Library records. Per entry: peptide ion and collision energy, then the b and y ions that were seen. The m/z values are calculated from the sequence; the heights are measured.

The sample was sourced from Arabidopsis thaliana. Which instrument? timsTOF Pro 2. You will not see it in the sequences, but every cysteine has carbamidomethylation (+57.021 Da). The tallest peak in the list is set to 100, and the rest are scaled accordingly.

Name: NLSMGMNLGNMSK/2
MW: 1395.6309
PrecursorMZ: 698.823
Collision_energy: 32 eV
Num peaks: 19
228.13 26 b2
315.17 28 b3
365.19 14 y3
446.21 19 b4
479.23 50 y4
503.23 25 b5
536.25 38 y5
634.27 15 b6
649.33 45 y6
748.31 25 b7
763.38 32 y7
861.40 5 b8
894.42 40 y8
918.42 21 b9
951.44 100 y9
1032.46 7 b10
1082.48 69 y10
1163.50 5 b11
1169.51 43 y11

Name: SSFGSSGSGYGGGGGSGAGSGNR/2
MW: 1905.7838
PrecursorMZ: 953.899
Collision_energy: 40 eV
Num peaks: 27
346.18 52 y3
379.16 38 b4
433.22 52 y4
466.19 55 b5
490.24 85 y5
561.27 23 y6
610.25 21 b7
618.30 40 y7
697.28 39 b8
705.33 21 y8
754.30 34 b9
819.37 38 y10
876.39 29 y11
917.36 49 b10
933.41 54 y12
974.39 43 b11
990.43 100 y13
1088.43 20 b13
1145.45 31 b14
1153.50 42 y14
1210.52 33 y15
1289.50 25 b16
1297.55 32 y16
1346.52 20 b17
1354.57 37 y17
1441.61 13 y18
1528.64 16 y19

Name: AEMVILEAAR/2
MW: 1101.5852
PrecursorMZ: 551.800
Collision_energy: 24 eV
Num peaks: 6
446.24 71 y4
559.32 100 y5
657.36 76 b6
672.40 95 y6
771.47 62 y7
902.51 59 y8

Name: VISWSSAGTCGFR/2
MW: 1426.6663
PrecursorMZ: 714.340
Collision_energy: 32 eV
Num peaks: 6
486.27 100 b4
697.31 44 y6
855.38 42 y8
942.41 94 y9
1128.49 77 y10
1215.52 43 y11

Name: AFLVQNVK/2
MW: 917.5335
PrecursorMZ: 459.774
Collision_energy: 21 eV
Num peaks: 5
360.22 91 y3
488.28 53 y4
587.35 53 y5
700.44 100 y6
847.50 61 y7

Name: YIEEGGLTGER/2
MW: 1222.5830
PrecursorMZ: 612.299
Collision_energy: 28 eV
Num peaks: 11
277.15 100 b2
361.18 60 y3
406.20 48 b3
462.23 31 y4
575.31 53 y5
592.26 52 b5
632.34 68 y6
689.36 98 y7
818.40 60 y8
947.44 53 y9
1060.53 44 y10